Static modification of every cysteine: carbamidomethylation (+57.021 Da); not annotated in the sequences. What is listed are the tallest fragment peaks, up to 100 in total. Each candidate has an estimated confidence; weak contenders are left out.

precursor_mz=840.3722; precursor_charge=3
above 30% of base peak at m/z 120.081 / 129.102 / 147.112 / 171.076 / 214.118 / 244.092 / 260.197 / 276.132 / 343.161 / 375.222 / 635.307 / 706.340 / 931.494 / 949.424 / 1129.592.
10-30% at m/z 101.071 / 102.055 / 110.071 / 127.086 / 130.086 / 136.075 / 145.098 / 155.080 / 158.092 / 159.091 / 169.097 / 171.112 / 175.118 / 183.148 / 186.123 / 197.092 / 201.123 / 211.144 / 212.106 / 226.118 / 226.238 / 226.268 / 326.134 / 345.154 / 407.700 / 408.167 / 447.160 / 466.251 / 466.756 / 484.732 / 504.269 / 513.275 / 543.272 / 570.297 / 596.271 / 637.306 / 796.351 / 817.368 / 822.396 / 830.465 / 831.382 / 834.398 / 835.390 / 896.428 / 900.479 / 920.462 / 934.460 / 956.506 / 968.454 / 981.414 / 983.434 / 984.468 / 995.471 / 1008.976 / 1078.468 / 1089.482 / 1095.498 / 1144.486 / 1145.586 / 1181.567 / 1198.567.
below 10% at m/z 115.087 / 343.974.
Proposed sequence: VNELSKDIGS(ph)ESTEDQAMEDIK with an M+1 precursor (0.45); or VNELSKDIGSES(ph)TEDQAMEDIK with an M+1 precursor (0.40)
Positional isomers that this scan does not fully resolve.
Protein match: Alpha-S1-casein (CSN1S1, P02662); Protein positions: 52-73; Protein's organism: Bos taurus
Fragment annotation (best match): y1-H2O 129.102, b2 214.118, y8 949.424, y1 147.112, b3 343.161, y6 706.340, y2 260.197, y5 635.307, y3 375.222, immonium E 102.055, b2-NH3 197.092, y7 834.398, y4 504.269, y1-NH3 130.086, y9 1078.468, a2 186.123, y7-NH3 817.368, b10-H3PO4^2 513.275, y20-NH3^2 1144.486, b9 956.506, b5 543.272, immonium Q 101.071, b3-NH3 326.134

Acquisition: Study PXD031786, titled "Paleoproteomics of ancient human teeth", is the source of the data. Sampled organism(s): Homo sapiens. Sample details: material: ancient tooth. The peptides result from digestion with trypsin. Mass spectrometer: Orbitrap Exploris 480.